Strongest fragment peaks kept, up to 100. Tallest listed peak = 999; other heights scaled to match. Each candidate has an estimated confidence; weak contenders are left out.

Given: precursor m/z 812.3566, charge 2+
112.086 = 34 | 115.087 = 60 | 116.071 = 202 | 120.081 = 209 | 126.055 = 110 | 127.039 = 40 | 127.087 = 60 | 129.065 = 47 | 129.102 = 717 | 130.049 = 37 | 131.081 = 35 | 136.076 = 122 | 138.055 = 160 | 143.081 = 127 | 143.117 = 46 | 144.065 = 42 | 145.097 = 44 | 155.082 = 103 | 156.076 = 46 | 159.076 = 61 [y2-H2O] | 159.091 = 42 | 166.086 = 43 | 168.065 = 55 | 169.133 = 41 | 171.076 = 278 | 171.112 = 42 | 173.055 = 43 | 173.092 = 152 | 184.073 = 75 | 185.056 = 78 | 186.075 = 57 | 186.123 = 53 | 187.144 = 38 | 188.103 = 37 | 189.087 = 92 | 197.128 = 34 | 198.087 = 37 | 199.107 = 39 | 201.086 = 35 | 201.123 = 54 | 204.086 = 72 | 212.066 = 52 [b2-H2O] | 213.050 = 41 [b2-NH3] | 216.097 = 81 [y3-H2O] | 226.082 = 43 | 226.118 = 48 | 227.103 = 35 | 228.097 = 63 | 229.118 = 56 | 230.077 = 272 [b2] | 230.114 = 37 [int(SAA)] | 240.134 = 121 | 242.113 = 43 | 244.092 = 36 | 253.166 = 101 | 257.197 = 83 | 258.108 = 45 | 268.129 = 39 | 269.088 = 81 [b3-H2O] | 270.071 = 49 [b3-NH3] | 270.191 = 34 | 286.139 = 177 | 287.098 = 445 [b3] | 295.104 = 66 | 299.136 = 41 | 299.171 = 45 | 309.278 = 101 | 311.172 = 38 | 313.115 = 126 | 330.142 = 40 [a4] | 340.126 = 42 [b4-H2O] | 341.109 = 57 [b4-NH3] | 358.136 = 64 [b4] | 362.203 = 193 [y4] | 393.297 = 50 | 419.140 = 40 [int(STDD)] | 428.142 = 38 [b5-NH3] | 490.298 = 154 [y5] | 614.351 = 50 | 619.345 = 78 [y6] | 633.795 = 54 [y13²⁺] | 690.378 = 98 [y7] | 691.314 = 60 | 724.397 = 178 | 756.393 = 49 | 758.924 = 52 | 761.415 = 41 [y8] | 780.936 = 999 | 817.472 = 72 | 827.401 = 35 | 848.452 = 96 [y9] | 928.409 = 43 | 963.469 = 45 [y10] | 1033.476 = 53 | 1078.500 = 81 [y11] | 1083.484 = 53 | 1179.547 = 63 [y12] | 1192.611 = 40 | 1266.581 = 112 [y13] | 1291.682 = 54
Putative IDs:
1. DNGASTDDSAAEKKGGT 99%
Chemical formula: C62H102N20O31 | Mass error: -2.1 ppm | Matched intensity: 26% | Bond coverage: 12 of 16 | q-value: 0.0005 | From protein: Plexin domain-containing protein 2 (PLXDC2, Q6UX71) | Species: Homo sapiens | Residues the ladder does not order: D1-N2, K14-T17

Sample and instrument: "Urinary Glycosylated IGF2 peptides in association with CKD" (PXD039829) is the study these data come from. The sample material stems from Homo sapiens. Sample details: material: urine; method: CE-MS/MS, Orbitrap Velos, positive mode, HCD. Undigested sample; no protease applied.